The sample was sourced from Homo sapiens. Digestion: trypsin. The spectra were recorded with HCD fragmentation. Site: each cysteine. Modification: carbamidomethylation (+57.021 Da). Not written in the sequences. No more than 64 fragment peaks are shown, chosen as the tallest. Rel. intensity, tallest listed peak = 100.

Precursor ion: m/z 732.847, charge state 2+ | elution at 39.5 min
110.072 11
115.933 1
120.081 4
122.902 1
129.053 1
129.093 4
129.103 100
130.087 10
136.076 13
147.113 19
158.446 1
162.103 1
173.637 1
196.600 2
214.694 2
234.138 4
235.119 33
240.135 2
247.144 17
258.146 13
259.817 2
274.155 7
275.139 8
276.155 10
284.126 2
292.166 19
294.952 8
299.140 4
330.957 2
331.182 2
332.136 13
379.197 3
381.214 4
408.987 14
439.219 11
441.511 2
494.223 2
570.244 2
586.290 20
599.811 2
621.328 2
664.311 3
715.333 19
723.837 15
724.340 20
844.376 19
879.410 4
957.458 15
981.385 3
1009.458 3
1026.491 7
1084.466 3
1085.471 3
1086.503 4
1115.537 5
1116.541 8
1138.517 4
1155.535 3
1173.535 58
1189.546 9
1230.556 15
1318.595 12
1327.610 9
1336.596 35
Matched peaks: 147.113: y1+ +K, 276.155: y2+ +Q(+0.98), 439.219: y3+ +Y, 586.290: y4+ +F, 715.333: y5+ +E, 844.376: y6+ +E, 957.458: y7+ +I, 1086.503: y8+ +E, 1173.535: y9+ +S, 1336.596: y10+ +Y, 292.166: b2+ +KY, 379.197: b3+ +S, 621.328: b5+ +EI, 879.410: b7+ +EE, 1026.491: b8+ +F, 1189.546: b9+ +Y, 1318.595: b10+ +Q(+0.98), 129.103: y1-H2O+, 130.087: y1-NH3+, 258.146: y2-H2O+, 1155.535: y9-H2O+, 274.155: b2-H2O+, 275.139: b2-NH3+, 1009.458: b8-NH3+, 723.837: p-H2O++, 724.340: p-NH3++, 120.081: imm. F, 136.076: imm. Y
Plausible peptides:
1) KYSEIEEFYQ(+0.98)K 99%
Calculated monoisotopic mass: 1463.6820 Da
Explained intensity: 70%